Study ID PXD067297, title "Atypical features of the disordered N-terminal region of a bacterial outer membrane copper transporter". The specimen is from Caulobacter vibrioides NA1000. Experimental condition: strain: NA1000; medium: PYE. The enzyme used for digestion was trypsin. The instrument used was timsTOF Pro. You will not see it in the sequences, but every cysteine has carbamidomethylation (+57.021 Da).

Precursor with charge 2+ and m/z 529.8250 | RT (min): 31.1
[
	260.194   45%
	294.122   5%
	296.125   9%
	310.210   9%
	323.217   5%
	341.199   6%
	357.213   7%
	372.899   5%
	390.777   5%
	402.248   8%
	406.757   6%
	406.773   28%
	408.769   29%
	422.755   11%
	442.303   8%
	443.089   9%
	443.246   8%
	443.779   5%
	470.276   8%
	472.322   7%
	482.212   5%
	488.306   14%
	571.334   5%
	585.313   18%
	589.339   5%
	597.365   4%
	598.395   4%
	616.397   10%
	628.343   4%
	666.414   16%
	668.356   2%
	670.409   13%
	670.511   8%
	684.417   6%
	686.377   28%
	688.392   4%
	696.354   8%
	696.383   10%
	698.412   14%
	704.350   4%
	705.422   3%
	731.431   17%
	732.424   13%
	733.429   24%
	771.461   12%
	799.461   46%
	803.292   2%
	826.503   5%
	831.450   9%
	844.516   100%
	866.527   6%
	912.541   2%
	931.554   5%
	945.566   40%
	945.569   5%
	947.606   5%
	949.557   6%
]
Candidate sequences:
#1 LTLDKLDIK (99%)
Mods: none | Matched intensity: 51% | From protein: 2-oxoglutarate dehydrogenase E1 component (sucA, A0A0H3C4B5) | Location: 943-951 | Taxon: Caulobacter vibrioides | Neutral mass: 1057.635 Da
Fragment assignments: 260.19 y2, 310.21 b3-H2O, 357.21 y3-H2O, 422.76 y7²⁺, 443.25 b4, 488.31 y4, 571.33 b5, 598.40 y5-H2O, 616.40 y5, 666.41 b6-H2O, 684.42 b6, 731.43 y6, 771.46 a7, 799.46 b7, 826.50 y7-H2O, 844.52 y7, 912.54 b8, 945.57 y8